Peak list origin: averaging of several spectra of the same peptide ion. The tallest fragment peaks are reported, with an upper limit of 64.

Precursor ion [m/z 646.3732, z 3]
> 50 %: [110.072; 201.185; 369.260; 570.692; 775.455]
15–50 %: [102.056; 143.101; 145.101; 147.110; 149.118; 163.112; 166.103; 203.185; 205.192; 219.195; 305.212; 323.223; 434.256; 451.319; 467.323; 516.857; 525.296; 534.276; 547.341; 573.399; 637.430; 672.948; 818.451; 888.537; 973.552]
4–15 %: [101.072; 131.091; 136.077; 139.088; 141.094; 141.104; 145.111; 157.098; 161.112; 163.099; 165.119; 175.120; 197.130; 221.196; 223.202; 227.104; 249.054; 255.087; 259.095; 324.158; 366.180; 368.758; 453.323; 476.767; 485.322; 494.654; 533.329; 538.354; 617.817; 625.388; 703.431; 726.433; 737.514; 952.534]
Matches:
- (itraq8)-ELVELPPETSSK(itraq8) (confidence 99%)
Intensity explained: 21%
Protein: Ribosomal large subunit pseudouridine synthase B (rluB, P37765)
Residues: 242-253
Protein's organism: Escherichia coli
Residues whose order the peaks leave open: V3-E4, P7-E8
Fragment ions: 102.056 [immonium E], 305.212 [cleaved tag], 434.256 [b1], 451.319 [y1], 476.767 [y6^2+], 525.296 [y7^2+], 538.354 [y2], 547.341 [b2], 625.388 [y3], 726.433 [y4], 775.455 [b4], 888.537 [b5], 952.534 [y6]

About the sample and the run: The sample was obtained from Escherichia coli. Spectra were acquired by HCD fragmentation.